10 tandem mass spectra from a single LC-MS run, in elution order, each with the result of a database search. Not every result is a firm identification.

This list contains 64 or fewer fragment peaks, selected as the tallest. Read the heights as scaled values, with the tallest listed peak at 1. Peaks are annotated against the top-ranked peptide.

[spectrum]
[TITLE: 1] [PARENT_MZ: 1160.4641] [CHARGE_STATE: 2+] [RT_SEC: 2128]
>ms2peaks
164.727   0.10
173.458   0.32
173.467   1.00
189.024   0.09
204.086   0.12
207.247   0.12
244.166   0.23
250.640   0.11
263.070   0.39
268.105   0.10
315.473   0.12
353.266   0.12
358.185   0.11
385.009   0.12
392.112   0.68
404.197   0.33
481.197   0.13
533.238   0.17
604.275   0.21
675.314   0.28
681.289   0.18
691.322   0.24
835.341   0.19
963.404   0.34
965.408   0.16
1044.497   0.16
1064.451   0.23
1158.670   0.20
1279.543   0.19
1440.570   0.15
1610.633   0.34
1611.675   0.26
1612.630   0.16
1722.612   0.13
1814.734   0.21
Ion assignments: 244.166 = y2, 404.197 = y3, 533.238 = y4, 604.275 = y5, 675.314 = y6, 835.341 = y7, 963.404 = y9, 1064.451 = y10, 1279.543 = y12, 1610.633 = y15, 1814.734 = y17, 263.070 = b2, 392.112 = b3
Match: M(+15.99)DELGFGNC(+57.02)TNTGAC(+57.02)AAEC(+57.02)PK picked at isotope +1
Match probability: 0.99

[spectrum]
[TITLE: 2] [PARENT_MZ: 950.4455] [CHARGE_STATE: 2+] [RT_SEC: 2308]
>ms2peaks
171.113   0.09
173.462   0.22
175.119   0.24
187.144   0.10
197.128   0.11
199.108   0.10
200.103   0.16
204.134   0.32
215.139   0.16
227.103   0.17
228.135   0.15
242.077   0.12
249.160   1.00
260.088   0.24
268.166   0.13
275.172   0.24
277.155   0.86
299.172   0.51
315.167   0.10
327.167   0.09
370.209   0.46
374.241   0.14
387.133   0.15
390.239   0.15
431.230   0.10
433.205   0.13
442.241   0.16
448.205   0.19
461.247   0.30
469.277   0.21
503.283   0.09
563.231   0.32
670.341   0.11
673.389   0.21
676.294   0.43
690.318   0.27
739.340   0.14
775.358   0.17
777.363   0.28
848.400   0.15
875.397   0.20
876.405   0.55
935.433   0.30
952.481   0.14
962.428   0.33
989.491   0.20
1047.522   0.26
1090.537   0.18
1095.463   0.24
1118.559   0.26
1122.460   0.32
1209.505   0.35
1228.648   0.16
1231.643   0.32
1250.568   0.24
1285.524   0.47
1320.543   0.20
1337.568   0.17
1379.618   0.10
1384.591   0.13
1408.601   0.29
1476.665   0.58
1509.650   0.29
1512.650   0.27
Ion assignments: 204.134 = y2, 448.205 = y4, 563.231 = y5, 777.363 = y7, 848.400 = y8, 935.433 = y9, 1095.463 = y10, 1209.505 = y11, 1337.568 = y12, 1408.601 = y13, 1509.650 = y14, 277.155 = b2, 390.239 = b3, 1320.543 = y12-NH3, 249.160 = a2
Match: YLLTAQNC(+57.02)SATIDEDGK picked at isotope +1
Match probability: 0.98

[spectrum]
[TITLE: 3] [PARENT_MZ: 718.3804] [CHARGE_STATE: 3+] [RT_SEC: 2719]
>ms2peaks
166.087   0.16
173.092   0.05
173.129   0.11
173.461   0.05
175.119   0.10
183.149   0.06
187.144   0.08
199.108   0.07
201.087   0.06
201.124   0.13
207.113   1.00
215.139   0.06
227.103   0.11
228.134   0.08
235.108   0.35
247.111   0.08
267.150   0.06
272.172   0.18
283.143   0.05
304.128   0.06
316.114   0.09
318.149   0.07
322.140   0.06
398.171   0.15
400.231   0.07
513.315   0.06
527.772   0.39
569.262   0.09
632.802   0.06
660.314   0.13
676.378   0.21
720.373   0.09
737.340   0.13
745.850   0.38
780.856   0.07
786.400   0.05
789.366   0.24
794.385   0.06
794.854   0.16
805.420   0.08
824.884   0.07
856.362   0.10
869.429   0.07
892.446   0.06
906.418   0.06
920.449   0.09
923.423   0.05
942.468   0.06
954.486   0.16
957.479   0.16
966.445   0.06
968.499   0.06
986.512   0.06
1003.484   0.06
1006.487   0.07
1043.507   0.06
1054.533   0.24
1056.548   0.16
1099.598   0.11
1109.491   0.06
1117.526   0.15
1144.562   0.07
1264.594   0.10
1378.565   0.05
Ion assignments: 175.119 = y1, 660.314 = y5, 957.479 = y8, 1054.533 = y9, 527.772 = y9++, 201.124 = b2, 986.512 = b10, 1099.598 = b11, 968.499 = b10-H2O, 173.129 = a2
Match: TVLKPGDTSSLPPTVPDC(+57.02)LR
Match probability: 0.90

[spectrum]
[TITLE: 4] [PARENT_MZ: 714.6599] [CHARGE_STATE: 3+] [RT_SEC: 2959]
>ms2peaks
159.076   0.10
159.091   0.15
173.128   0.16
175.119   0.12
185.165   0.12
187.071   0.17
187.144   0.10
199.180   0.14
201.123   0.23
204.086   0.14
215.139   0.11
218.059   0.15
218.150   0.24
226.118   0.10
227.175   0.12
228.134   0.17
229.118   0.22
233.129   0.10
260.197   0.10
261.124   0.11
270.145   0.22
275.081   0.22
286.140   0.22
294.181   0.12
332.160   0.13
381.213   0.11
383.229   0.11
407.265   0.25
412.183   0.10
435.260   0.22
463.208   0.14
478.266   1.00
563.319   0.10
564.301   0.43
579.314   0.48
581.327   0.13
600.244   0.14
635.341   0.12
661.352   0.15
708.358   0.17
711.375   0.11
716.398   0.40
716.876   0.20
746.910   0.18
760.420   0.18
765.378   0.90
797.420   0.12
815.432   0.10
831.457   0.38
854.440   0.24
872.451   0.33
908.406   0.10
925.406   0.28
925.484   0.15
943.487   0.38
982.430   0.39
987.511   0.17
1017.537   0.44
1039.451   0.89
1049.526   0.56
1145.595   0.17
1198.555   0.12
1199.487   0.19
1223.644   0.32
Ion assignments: 218.150 = y2, 381.213 = y3, 478.266 = y4, 579.314 = y5, 708.358 = y6, 765.378 = y7, 925.406 = y8, 463.208 = y8++, 982.430 = y9, 1039.451 = y10, 1199.487 = y11, 600.244 = y11++, 226.118 = b2, 581.327 = b5, 815.432 = b7, 872.451 = b8, 943.487 = b9, 201.123 = y2-NH3, 435.260 = b4-NH3, 563.319 = b5-H2O, 564.301 = b5-NH3, 711.375 = b6-NH3, 797.420 = b7-H2O, 854.440 = b8-H2O, 925.484 = b9-H2O, 159.076 = int. GE-CO, 187.071 = int. GE, 199.180 = int. LL-CO, 218.059 = int. C(+57.02)G, 227.175 = int. LL, 233.129 = int. PY-CO, 261.124 = int. PY, 275.081 = int. C(+57.02)GG, 332.160 = int. PYA
Match: QPLLEFSGAC(+57.02)GGC(+57.02)GETPYAK
Match probability: 0.75
Alternative assignments: none of these, 0.25

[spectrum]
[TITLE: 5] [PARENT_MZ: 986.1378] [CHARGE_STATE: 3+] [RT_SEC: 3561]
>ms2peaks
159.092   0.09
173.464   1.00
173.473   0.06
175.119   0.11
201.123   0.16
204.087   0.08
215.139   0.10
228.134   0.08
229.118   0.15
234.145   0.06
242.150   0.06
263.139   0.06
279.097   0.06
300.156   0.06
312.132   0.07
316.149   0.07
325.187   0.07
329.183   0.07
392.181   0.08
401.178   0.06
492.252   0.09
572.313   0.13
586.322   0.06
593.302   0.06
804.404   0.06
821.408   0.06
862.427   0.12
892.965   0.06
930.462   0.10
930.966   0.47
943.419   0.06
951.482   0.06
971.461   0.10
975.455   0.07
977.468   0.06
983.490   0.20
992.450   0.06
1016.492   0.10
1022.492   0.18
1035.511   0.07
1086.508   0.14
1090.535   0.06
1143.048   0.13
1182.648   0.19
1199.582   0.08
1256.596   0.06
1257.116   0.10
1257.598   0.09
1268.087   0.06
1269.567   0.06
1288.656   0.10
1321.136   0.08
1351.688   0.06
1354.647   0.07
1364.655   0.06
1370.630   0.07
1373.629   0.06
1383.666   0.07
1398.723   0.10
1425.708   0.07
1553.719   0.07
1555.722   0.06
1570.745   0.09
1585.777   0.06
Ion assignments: 234.145 = y2, 821.408 = y8, 1288.656 = y12, 1425.708 = y13, 971.461 = y17++, 1086.508 = y19++, 1143.048 = y20++, 1199.582 = y21++, 1256.596 = y23++, 1321.136 = y24++, 1364.655 = y25++, 229.118 = b2, 316.149 = b3, 804.404 = y8-NH3, 201.123 = a2, 228.134 = int. GGL, 329.183 = int. AGVT, 159.092 = imm. W
Match: VESEGGLIETWN(+0.98)SQHPELQC(+57.02)AGVTVSK
Match probability: 0.65
Alternative assignments: VESEGGLIETWNSQ(+0.98)HPELQC(+57.02)AGVTVSK, 0.25

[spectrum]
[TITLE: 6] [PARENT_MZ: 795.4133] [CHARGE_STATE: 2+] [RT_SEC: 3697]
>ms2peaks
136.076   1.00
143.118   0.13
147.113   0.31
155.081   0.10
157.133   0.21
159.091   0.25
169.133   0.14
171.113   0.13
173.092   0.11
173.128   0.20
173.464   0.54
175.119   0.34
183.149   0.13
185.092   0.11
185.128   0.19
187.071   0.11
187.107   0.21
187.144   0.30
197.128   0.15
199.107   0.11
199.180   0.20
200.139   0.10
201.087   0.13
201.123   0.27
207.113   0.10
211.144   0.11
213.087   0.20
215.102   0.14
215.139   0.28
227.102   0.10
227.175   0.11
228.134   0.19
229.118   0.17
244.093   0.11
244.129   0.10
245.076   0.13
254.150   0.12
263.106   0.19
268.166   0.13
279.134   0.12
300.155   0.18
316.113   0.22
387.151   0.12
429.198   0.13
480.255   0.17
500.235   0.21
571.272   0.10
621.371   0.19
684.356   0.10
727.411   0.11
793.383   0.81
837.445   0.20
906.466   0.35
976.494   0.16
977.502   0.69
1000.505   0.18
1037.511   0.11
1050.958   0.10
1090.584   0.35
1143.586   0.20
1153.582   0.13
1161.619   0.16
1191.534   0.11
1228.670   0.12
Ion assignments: 175.119 = y1, 480.255 = y4, 793.383 = y7, 906.466 = y8, 977.502 = y9, 1090.584 = y10, 1161.619 = y11, 185.128 = b2, 300.155 = b3, 429.198 = b4, 500.235 = b5, 684.356 = b7, 157.133 = a2, 316.113 = int. DEA
Match: ALDEAIALPTDFSAR
Match probability: 0.99

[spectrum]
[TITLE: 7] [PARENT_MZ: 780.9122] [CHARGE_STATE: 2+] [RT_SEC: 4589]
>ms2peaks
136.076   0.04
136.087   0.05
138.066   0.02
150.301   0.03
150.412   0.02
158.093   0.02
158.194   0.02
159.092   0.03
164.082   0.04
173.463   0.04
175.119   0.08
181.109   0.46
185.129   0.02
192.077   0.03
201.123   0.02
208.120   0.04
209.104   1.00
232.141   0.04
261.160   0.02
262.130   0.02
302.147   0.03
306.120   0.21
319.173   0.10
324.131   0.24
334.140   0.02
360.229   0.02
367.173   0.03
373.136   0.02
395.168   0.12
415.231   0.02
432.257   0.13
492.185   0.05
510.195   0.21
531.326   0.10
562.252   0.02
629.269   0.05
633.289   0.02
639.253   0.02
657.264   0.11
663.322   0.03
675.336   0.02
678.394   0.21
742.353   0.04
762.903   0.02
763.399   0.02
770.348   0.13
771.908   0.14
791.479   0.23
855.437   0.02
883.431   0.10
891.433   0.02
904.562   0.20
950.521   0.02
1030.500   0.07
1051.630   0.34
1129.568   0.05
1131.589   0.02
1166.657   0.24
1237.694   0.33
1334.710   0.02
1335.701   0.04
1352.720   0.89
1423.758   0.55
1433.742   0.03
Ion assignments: 175.119 = y1, 232.141 = y2, 319.173 = y3, 432.257 = y4, 531.326 = y5, 678.394 = y6, 791.479 = y7, 904.562 = y8, 1051.630 = y9, 1166.657 = y10, 1237.694 = y11, 1352.720 = y12, 1423.758 = y13, 209.104 = b2, 324.131 = b3, 395.168 = b4, 510.195 = b5, 657.264 = b6, 770.348 = b7, 883.431 = b8, 1030.500 = b9, 1129.568 = b10, 158.093 = y1-NH3, 302.147 = y3-NH3, 415.231 = y4-NH3, 1334.710 = y12-H2O, 1335.701 = y12-NH3, 306.120 = b3-H2O, 492.185 = b5-H2O, 639.253 = b6-H2O, 181.109 = a2, 367.173 = a4, 629.269 = a6, 742.353 = a7, 855.437 = a8, 771.908 = parent-H2O++, 201.123 = int. LS, 261.160 = int. FL, 334.140 = int. ADF, 360.229 = int. LFV, 373.136 = int. ADAD
Match: HADADFLLFVLSGR
Match probability: 0.99

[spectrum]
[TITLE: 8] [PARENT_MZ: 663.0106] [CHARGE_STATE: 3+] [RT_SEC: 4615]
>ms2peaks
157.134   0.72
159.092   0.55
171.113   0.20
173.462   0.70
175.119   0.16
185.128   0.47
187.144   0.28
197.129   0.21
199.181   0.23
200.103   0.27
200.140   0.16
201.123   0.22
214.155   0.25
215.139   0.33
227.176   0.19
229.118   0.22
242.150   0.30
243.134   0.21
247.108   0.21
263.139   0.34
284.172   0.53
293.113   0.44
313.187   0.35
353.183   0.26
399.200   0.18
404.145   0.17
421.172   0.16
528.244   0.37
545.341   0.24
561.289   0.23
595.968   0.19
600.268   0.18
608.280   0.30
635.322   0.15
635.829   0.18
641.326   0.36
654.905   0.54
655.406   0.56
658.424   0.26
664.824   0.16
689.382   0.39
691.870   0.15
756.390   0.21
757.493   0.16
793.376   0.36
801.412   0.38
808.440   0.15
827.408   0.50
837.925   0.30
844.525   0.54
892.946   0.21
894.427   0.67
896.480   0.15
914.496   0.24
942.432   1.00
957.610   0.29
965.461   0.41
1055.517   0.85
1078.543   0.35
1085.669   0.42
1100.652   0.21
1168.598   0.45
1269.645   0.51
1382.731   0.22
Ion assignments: none
Match: no peptide assigned

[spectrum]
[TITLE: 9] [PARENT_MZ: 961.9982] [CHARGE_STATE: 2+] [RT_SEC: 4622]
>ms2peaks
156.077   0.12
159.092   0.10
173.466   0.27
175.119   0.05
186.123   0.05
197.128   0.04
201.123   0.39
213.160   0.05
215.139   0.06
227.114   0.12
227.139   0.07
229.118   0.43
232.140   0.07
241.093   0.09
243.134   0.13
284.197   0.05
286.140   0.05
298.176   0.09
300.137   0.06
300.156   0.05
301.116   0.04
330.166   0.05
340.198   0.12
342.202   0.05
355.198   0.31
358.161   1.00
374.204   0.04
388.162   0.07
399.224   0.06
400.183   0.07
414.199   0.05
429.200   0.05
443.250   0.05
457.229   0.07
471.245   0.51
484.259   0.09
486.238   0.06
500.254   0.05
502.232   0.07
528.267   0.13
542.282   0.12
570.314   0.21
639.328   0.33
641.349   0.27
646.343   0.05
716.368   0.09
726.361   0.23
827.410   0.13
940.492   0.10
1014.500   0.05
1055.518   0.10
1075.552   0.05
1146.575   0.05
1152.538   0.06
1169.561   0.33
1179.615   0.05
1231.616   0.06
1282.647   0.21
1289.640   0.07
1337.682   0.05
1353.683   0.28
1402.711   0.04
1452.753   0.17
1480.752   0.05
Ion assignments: 646.343 = y6, 1289.640 = y11, 1402.711 = y12, 1146.575 = b10, 201.123 = y2-NH3, 443.250 = y4-NH3, 241.093 = b3-H2O, 388.162 = b4-H2O, 502.232 = b5-NH3, 159.092 = imm. W
Match: NGSFLLNTIWEGEELAK picked at isotope +2
Match probability: 0.60
Alternative assignments: none of these, 0.40

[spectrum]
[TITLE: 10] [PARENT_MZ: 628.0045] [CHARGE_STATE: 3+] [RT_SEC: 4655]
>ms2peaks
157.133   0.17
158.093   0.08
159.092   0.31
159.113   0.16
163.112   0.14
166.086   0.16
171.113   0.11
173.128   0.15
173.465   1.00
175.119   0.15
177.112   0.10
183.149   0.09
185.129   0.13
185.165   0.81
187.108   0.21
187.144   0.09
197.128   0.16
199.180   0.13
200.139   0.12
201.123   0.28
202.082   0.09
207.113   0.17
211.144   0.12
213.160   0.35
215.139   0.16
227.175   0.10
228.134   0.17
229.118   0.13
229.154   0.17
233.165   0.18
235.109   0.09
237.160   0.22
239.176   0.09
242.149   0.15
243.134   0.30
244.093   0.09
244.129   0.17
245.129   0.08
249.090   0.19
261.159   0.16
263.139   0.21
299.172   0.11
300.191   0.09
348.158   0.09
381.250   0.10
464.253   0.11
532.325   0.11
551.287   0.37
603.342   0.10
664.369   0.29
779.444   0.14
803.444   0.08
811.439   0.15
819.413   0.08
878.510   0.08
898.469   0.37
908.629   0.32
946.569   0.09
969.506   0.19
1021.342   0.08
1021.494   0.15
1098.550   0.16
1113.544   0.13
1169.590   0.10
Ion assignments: 464.253 = y4, 551.287 = y5, 664.369 = y6, 811.439 = y7, 898.469 = y8, 969.506 = y9, 1098.550 = y10, 1169.590 = y11, 213.160 = b2, 300.191 = b3, 229.154 = y2-NH3, 381.250 = b4-H2O, 185.165 = a2
Match: LVSVLNSAEASFLSSMVK
Match probability: 0.99

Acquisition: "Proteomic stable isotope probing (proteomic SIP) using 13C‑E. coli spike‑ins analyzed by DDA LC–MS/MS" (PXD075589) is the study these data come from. Recorded for this sample: organism: mouse gut microbiome with Escherichia coli spike-in; material: feces peptides spiked with E. coli peptides; treatment: 13C-labeled E. coli peptide spike-in; dose: 2 atom% 13C. The protease used was trypsin. Measured on Orbitrap Fusion (HCD).